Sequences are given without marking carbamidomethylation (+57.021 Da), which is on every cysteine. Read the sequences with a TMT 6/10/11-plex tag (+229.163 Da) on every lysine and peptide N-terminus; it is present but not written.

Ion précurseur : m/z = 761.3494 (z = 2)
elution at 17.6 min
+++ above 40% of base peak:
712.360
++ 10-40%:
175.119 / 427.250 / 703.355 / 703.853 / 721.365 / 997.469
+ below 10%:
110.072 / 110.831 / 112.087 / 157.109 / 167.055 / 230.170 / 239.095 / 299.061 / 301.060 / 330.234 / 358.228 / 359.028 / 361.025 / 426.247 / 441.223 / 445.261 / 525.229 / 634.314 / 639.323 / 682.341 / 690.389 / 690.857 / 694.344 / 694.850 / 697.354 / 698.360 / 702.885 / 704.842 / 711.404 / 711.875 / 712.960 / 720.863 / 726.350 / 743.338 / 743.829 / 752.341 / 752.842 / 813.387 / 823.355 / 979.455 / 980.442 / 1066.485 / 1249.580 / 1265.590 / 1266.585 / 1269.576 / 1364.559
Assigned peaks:
- y1, 175.119
- y3, 441.223
- y5, 639.323
- y6, 726.350
- y7, 813.387
- y9, 997.469
- b1, 358.228
- b2, 525.229
- b7, 980.442
- y1-H2O, 157.109
- y9-H2O, 979.455
- y10-H3PO4, 1066.485
- b2-H3PO4, 427.250
- b5-H3PO4, 698.360
- a1, 330.234
- prec-H3PO4(2+), 712.360
- prec-H2O(2+), 752.341
- prec-NH3(2+), 752.842
- Imm-H, 110.072
- Imm-R-NH3, 112.087
- tag ion, 230.170
Rank 1: QS(ph)PSSSPTHER
Conf.: very strong
Close rivals: none close
PTMs: phosphorylation on S2
Elemental formula: C56[13C]4H98N18[15N]O25P
Calculated mass: 1520.6823 Da
Error: +1.3 ppm
Explained intensity: 63%
Bonds covered: 8 of 10
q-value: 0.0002
Protein match: Choline-phosphate cytidylyltransferase A (Pcyt1a, P49586)
Taxon: Mus musculus

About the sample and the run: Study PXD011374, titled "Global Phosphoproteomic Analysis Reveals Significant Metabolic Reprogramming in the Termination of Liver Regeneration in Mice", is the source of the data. The biological source of the sample is Mus musculus. Sample conditions: material: liver; extract: phosphopeptides (IMAC enrichment). enzyme=trypsin. The fragmentation method was HCD, and the measurements were made on Q Exactive Plus.